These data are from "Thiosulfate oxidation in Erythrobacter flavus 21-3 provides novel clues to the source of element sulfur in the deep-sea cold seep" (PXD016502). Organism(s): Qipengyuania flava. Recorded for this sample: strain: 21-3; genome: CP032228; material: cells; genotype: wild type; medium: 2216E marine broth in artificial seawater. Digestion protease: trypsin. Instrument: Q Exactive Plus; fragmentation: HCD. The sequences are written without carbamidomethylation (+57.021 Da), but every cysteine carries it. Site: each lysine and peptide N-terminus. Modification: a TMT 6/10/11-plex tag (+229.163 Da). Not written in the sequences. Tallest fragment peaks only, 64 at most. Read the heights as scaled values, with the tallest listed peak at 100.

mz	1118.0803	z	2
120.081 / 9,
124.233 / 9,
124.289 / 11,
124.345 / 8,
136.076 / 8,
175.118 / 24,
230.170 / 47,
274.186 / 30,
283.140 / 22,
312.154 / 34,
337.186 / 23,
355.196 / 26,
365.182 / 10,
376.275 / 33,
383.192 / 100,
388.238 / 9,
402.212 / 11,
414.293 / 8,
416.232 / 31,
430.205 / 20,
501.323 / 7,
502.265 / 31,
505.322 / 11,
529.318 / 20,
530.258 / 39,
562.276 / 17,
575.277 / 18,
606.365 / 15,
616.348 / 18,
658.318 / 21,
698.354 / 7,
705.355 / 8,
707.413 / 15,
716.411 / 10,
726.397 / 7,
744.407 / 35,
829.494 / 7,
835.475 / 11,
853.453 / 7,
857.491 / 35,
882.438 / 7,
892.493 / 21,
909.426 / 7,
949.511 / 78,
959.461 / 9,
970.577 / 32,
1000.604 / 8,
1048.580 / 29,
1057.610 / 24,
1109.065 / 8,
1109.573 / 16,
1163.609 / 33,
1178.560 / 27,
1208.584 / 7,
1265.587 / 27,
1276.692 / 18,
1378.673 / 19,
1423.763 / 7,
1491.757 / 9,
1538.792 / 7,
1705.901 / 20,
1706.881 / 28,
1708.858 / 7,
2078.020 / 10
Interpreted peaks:
175.12 → y1
562.28 → y4
909.43 → y7
1178.56 → y10
1265.59 → y11
1378.67 → y12
1491.76 → y13
416.23 → b2
529.32 → b3
616.35 → b4
744.41 → b5
857.49 → b6
970.58 → b7
1057.61 → b8
726.40 → b5-H2O
388.24 → a2
501.32 → a3
716.41 → a5
829.49 → a6
1109.07 → p-H2O^2
1109.57 → p-NH3^2
120.08 → F immonium
230.17 → tag ion
Match: GELSQLLSPTAFAEMQQR (secure)
Theoretical neutral mass: 2234.1568 Da; Cleavages seen: 10 of 17; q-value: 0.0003; Observed mass: 2234.146 Da